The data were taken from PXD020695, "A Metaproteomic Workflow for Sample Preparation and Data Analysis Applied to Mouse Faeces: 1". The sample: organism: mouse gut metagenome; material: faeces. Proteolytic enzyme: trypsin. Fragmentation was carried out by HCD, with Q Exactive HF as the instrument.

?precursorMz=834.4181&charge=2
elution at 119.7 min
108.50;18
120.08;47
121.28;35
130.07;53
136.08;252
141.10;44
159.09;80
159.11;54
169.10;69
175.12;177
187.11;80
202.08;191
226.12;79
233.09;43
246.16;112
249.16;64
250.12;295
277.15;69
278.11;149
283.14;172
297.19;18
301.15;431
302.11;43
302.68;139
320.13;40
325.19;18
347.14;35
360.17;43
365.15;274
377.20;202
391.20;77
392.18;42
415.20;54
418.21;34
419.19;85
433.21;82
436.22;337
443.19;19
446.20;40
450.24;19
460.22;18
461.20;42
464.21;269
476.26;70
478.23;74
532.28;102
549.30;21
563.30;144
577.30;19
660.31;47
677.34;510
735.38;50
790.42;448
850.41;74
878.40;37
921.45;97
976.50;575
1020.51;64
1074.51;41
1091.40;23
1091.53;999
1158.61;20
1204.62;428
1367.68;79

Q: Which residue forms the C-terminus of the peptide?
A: Arginine, R.

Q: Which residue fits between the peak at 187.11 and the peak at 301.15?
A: gap=114.04; residue=asparagine (N); residue mass=114.04

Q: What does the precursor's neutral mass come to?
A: First m/z − 1.00728, then × 2: 1666.822 Da.

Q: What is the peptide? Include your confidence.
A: VSNYIDWINSVMAR, high, 99%

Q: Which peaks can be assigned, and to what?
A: [(136.08, "imm(Y)"), (159.09, "imm(W)"), (159.11, "a2"), (169.10, "b2-H2O"), (175.12, "y1"), (187.11, "b2"), (202.08, "int SN"), (246.16, "y2"), (249.16, "int YI-CO"), (250.12, "int NY-CO"), (277.15, "int YI"), (278.11, "int NY"), (283.14, "b3-H2O"), (301.15, "b3"), (302.11, "int DW"), (347.14, "int SNY-H2O"), (360.17, "y3-NH3"), (365.15, "int SNY"), (377.20, "y3"), (391.20, "int NYI"), (392.18, "int YID"), (415.20, "int IDW"), (436.22, "a4"), (446.20, "b4-H2O"), (464.21, "b4"), (476.26, "y4"), (478.23, "int SNYI"), (549.30, "a5"), (563.30, "y5"), (577.30, "b5"), (660.31, "y6-NH3"), (677.34, "y6"), (790.42, "y7"), (878.40, "b7"), (976.50, "y8"), (1074.51, "y9-NH3"), (1091.53, "y9"), (1204.62, "y10"), (1367.68, "y11")]
Probable co-eluting peptide: LEGGVVQIAAGYPAGVVADTMTNLR (3+), giving y6 735.38, y7 850.41, y8 921.45, y9 1020.51, b12 1158.61